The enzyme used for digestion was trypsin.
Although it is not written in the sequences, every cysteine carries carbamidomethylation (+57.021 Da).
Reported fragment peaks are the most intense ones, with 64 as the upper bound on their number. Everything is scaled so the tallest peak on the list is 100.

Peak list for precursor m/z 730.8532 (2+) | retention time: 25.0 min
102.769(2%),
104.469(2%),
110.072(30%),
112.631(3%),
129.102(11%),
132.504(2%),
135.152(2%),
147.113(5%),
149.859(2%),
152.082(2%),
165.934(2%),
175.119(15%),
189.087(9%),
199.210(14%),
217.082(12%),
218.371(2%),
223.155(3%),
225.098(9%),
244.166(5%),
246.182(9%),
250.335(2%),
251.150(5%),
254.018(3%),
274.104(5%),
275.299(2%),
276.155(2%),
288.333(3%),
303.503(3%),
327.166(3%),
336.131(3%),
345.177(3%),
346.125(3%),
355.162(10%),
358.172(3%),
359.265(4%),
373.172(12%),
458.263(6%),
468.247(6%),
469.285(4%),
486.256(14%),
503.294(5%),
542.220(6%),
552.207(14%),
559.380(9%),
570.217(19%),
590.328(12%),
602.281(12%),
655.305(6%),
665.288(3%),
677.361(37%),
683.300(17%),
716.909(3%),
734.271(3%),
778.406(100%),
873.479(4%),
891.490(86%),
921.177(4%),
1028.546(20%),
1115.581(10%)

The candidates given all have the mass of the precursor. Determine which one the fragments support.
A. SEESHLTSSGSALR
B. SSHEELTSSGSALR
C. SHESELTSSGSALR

Chosen: A (SEESHLTSSGSALR). Matched b and y ions by option: 12 for A, 8 for B and 9 for C.

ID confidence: firm
Fragment ions: immonium H (110.072) | y1+ (175.119) | a2+ (189.087) | b2+ (217.082) | int(HL-CO) (223.155) | int(SH) (225.098) | int(HL) (251.150) | b3+ (346.125) | y5+ (503.294) | a5+ (542.220) | b5-H2O+ (552.207) | b5+ (570.217) | y6+ (590.328) | a6+ (655.305) | b6-H2O+ (665.288) | y7+ (677.361) | b6+ (683.300) | y8+ (778.406) | y9-H2O+ (873.479) | y9+ (891.490) | y10+ (1028.546) | y11+ (1115.581)